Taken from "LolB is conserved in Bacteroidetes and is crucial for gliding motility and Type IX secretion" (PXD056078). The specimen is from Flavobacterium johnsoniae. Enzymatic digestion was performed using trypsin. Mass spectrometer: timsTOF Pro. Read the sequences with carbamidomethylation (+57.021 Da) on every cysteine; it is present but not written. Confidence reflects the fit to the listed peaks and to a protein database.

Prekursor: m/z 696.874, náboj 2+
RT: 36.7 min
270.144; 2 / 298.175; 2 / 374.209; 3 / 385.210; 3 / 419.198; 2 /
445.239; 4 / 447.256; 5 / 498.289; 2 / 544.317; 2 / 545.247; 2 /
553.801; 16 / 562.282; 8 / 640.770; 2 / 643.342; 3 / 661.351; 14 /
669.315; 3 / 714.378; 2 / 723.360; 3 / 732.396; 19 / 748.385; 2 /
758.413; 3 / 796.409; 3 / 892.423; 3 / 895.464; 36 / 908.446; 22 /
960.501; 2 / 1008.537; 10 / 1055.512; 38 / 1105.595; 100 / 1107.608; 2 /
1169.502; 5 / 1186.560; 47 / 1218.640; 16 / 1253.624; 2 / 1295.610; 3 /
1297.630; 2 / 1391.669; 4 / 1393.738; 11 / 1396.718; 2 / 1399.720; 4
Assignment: SSLPIYAVDVNSK (confident, 99%)
Modifications: none
Formula: C62H101N15O21
Share of listed intensity explained: 52%
Bonds covered: 7 of 12
Protein's organism: Flavobacterium johnsoniae
Order not shown by the fragments: S1-L3, V10-K13
Annotated peaks: 270.144: b3-H2O, 298.175: internal-SLP, 374.209: internal-PIY, 385.210: b4, 447.256: y4, 498.289: b5, 544.317: internal-PIYAV, 545.247: y5-NH3, 562.282: y5, 643.342: b6-H2O, 661.351: b6, 714.378: b7-H2O, 732.396: b7, 895.464: y8, 1008.537: y9, 1105.595: y10